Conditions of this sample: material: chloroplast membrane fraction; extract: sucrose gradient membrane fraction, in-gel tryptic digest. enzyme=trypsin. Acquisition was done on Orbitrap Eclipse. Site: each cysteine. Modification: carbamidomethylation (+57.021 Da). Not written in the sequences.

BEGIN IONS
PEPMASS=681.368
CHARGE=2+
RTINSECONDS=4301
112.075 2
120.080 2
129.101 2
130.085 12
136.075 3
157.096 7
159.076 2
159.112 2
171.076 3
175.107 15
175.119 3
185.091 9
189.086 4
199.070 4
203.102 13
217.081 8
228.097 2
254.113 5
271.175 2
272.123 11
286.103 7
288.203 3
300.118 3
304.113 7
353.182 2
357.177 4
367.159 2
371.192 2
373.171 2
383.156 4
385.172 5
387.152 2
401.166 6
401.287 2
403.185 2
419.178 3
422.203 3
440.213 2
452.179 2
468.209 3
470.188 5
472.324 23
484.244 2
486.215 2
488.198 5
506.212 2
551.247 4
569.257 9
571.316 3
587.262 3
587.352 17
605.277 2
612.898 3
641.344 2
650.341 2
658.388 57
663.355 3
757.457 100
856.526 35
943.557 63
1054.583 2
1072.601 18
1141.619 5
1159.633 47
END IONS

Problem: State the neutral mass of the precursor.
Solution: The calculation (m/z − 1.00728) × 2 returns 1360.721 Da.

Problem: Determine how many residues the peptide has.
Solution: 13 residues long.

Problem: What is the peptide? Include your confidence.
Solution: TTSESVVADALLR
Conf.: firm, 99%
Other possibilities: none close

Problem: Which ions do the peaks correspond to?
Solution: {"757.457": "y7", "943.557": "y9", "658.388": "y6", "1159.633": "y11", "856.526": "y8", "472.324": "y4", "1072.601": "y10", "587.352": "y5", "175.107": "a2", "203.102": "b2", "272.123": "b3-H2O", "185.091": "b2-H2O", "217.081": "internal-SE", "304.113": "internal-SES", "286.103": "internal-SES-H2O", "401.166": "b4-H2O", "488.198": "b5-H2O", "1141.619": "y11-H2O", "189.086": "internal-TS", "199.070": "internal-SE-H2O", "357.177": "internal-VADA", "587.262": "b6-H2O", "288.203": "y2", "171.076": "internal-TS-H2O", "571.316": "y11-H2O^2", "419.178": "b4", "175.119": "y1", "401.287": "y3", "506.212": "b5", "1054.583": "y10-H2O", "605.277": "b6", "271.175": "y2-NH3", "371.192": "internal-ADAL", "403.185": "internal-SESV"}